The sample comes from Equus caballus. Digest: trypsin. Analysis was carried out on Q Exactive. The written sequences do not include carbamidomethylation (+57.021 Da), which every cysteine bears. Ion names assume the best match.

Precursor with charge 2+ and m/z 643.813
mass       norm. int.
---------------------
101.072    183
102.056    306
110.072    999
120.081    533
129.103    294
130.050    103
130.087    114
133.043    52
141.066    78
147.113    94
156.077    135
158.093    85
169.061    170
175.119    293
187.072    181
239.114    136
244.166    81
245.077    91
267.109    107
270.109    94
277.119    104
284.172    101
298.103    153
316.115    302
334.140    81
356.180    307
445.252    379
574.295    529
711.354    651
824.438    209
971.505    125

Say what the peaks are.
175.119 [y1+] | 445.252 [y5+] | 574.295 [y6+] | 711.354 [y7+] | 356.180 [y7++] | 824.438 [y8+] | 971.505 [y9+] | 187.072 [b2+] | 316.115 [b3+] | 158.093 [y1-NH3+] | 169.061 [b2-H2O+] | 298.103 [b3-H2O+] | 102.056 [a1+] | 239.114 [internal HE-CO] | 267.109 [internal HE] | 277.119 [internal EF] | 334.140 [internal GEF] | 110.072 [immonium H] | 120.081 [immonium F]

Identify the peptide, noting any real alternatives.
* EGEFLHEGGGVR, confident